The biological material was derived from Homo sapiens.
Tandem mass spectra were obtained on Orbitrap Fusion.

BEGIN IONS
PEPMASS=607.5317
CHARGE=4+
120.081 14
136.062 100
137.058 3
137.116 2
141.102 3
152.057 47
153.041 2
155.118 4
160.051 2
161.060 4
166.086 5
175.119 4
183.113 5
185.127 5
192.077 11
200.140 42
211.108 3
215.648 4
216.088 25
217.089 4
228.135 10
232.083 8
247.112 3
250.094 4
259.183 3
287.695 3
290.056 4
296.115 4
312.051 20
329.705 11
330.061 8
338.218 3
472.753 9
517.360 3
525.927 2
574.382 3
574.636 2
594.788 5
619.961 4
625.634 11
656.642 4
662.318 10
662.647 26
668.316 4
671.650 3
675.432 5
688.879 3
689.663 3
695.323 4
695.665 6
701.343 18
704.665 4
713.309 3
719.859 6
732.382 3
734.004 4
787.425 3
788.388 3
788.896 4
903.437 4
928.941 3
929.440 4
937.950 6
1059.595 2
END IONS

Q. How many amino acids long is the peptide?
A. A total of 20 residues.

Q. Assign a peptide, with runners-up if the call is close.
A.
1. NIVQS(ph)TEHLHEDNGDVEVRR, probability 95%

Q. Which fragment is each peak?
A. 200.140 -> a2 | 329.705 -> y5²⁺ | 228.135 -> b2 | 472.753 -> y8²⁺ | 937.950 -> y16-H3PO4²⁺ | 719.859 -> y12²⁺ | 594.788 -> y10²⁺ | 903.437 -> y15²⁺ | 175.119 -> y1 | 788.896 -> y13²⁺ M+1 | 215.648 -> y3²⁺ | 734.004 -> y18³⁺ | 788.388 -> y13²⁺ | 211.108 -> b2-NH3 | 525.927 -> y13³⁺